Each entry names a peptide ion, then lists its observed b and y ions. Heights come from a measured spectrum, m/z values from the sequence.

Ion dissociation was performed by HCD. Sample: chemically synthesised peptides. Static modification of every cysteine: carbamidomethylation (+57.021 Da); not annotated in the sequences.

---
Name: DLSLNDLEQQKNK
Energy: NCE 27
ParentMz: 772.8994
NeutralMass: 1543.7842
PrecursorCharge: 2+
mz: [147.113,229.118,261.156,316.150,389.251,517.309,543.277,558.786,615.328,645.368,658.304,658.844,715.386,774.410,887.495,900.431,1002.521,1116.564,1156.548,1229.648,1284.643,1316.680]
int: [11,25,29,42,18,15,3,18,43,21,13,100,39,30,34,3,29,61,3,12,3,16]
assignment: ["y1","b2","y2","b3","y3","y4","b5","y9++","y10++","y5","b6","y11++","y12++","y6","y7","b8","y8","y9","b10","y10","b11","y11"]

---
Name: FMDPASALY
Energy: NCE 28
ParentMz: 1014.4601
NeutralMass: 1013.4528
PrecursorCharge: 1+
mz: [279.116,295.165,394.143,453.234,491.196,562.233,621.324,649.265,720.302,736.351,833.386]
int: [3,4,28,4,6,21,59,26,100,7,74]
assignment: ["b2","y2","b3","y4","b4","b5","y6","b6","b7","y7","b8"]

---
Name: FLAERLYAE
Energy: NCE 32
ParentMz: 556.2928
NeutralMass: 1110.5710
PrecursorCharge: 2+
mz: [148.060,219.098,261.160,326.177,617.341,651.346,730.425,780.389,851.426,893.488,964.510]
int: [10,9,15,19,4,5,5,13,100,9,22]
assignment: ["y1","y2","b2","y5++","b5","y5","b6","y6","y7","b7","y8"]

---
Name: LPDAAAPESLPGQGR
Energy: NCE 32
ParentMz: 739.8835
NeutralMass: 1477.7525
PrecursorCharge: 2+
mz: [175.119,211.144,232.140,326.171,397.208,468.245,470.746,506.265,514.273,539.282,627.357,683.341,714.389,843.432,852.410,940.485,965.494,1011.522,1082.559,1153.596,1268.623]
int: [4,12,3,8,9,11,4,1,17,12,3,4,9,3,1,100,1,28,15,6,7]
assignment: ["y1","b2","y2","b3","b4","b5","y9++","y10++","y5","b6","y6","y14++","y7","y8","b9","y9","b10","y10","y11","y12","y13"]

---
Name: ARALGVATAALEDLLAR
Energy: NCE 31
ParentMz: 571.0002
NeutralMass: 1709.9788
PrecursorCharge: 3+
mz: [175.119,246.156,284.682,320.200,359.240,370.724,406.243,412.267,415.243,441.761,450.761,469.288,472.324,498.303,562.825,568.357,587.351,620.338,639.394,716.394,740.441,811.478,829.478,882.516,900.515,971.552,995.600,1072.600,1239.669]
int: [10,23,2,5,19,18,18,2,7,14,1,6,25,3,2,24,57,2,31,100,22,29,61,50,46,14,5,6,3]
assignment: ["y1","y2","b6++","b7++","y3","b8++","b9++","b4","y7++","b10++","y8++","b5","y4","b11++","b12++","b6","y5","b13++","b7","y6","b8","b9","y7","b10","y8","y9","b11","y10","b13"]

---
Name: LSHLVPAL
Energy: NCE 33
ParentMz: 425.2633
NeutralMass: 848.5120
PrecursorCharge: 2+
mz: [132.102,201.123,203.139,275.671,300.192,324.197,338.182,451.266,550.335,647.388,718.425]
int: [86,1,13,4,33,8,100,92,98,5,10]
assignment: ["y1","b2","y2","b5++","y3","b6++","b3","b4","b5","b6","b7"]

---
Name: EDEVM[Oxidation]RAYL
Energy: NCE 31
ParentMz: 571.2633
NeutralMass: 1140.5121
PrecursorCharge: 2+
mz: [132.102,245.077,295.165,374.119,522.303,669.339,768.407,847.361,897.450,1010.425,1012.477]
int: [56,40,50,24,50,100,75,50,47,24,17]
assignment: ["y1","b2","y2","b3","y4","y5","y6","b7","y7","b8","y8"]

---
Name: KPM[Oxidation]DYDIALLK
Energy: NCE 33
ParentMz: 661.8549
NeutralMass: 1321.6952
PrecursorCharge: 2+
mz: [147.113,226.155,260.197,373.190,373.281,383.657,440.199,444.318,475.718,488.217,532.260,549.281,557.402,597.807,651.281,672.429,766.308,835.492,879.392,950.429,1063.513,1097.555,1176.597,1194.608]
int: [97,19,83,4,29,4,9,16,16,8,3,2,27,85,4,4,44,16,37,100,75,16,16,25]
assignment: ["y1","b2","y2","b3","y3","b6++","b7++","y4","b8++","b4","b9++","y9++","y5","y10++","b5","y6","b6","y7","b7","b8","b9","y9","b10","y10"]

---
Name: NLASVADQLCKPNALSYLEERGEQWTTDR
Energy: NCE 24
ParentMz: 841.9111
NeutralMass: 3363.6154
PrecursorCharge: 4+
mz: [175.119,228.134,299.171,386.203,765.045,818.389,856.083,885.408,898.770,937.112,960.791,993.814,1022.824,1046.503,1083.016,1227.079]
int: [3,44,19,3,3,3,5,7,5,14,37,17,58,100,14,3]
assignment: ["y1","b2","b3","b4","y19+++","y20+++","y21+++","y14++","y22+++","y23+++","y24+++","y25+++","y26+++","y27+++","y18++","y20++"]

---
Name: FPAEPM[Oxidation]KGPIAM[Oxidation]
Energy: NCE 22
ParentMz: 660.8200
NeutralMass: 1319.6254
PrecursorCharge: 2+
mz: [166.053,237.090,245.128,316.166,438.720,445.208,542.778,578.297,587.286,876.432,1005.474,1076.511,1084.550,1155.587]
int: [18,45,18,18,18,73,18,27,64,100,9,27,36,18]
assignment: ["y1","y2","b2","b3","y8++","b4","b10++","b11++","y11++","y8","y9","y10","b10","b11"]

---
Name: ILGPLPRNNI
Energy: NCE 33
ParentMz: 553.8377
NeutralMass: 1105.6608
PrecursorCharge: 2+
mz: [132.102,227.175,284.197,307.174,381.250,412.243,440.754,494.334,497.296,516.289,613.342,726.426,823.478,880.500,993.584]
int: [4,19,7,2,4,20,19,2,6,2,57,6,18,100,13]
assignment: ["y1","b2","b3","y5++","b4","y7++","y8++","b5","y9++","y4","y5","y6","y7","y8","y9"]